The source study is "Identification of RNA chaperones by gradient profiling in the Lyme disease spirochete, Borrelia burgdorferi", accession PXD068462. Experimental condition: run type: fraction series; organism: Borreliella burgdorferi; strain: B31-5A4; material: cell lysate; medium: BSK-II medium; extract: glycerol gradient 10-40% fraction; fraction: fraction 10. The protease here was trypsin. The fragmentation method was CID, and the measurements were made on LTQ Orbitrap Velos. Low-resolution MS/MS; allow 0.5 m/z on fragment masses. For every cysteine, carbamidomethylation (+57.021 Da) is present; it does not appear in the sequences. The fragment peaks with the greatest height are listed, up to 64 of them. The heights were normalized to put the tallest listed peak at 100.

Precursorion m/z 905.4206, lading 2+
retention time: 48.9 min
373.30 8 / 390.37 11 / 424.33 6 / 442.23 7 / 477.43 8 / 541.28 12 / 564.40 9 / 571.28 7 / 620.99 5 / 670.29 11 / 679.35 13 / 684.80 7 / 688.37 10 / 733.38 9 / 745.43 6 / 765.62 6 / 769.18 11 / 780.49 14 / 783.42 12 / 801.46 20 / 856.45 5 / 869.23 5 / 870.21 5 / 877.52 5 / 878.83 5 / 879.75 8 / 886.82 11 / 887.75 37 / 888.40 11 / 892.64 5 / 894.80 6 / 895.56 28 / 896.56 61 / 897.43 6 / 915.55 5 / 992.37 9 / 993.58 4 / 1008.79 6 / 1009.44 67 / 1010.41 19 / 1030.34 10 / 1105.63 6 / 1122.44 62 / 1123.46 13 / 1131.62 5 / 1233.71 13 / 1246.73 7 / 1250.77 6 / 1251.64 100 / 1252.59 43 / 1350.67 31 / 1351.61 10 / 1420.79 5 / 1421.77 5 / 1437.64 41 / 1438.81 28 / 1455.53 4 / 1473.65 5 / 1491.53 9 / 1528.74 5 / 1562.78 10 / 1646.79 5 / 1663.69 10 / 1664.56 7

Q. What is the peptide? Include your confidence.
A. SGEVSVELNDTDSSAATK
How sure: 99%
Next best: none found

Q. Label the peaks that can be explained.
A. b4 = 373.30, y4 = 390.37, b5-H2O = 442.23, y5 = 477.43, b6-H2O = 541.28, y6 = 564.40, b7-H2O = 670.29, y7 = 679.35, b7 = 688.37, y15++ = 769.18, y8 = 780.49, b8-H2O = 783.42, b8 = 801.46, y9-H2O = 877.52, y9 = 895.56, prec-H2O++ = 896.56, b9 = 915.55, y10-NH3 = 992.37, y10 = 1009.44, y10 M+1 = 1010.41, b10 = 1030.34, y11-NH3 = 1105.63, y11 = 1122.44, y11 M+1 = 1123.46, b11 = 1131.62, y12-H2O = 1233.71, b12 = 1246.73, y12 = 1251.64, y12 M+1 = 1252.59, y13 = 1350.67, y13 M+1 = 1351.61, y14 = 1437.64, y14 M+1 = 1438.81, b15-H2O = 1473.65, b15 = 1491.53, b16 = 1562.78, b17-NH3 = 1646.79, b17 = 1663.69, b17 M+1 = 1664.56

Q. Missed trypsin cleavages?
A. No missed sites.

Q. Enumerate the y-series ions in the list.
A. y4, y5, y6, y7, y8, y9, y10, y11, y12, y13, y14 and y15.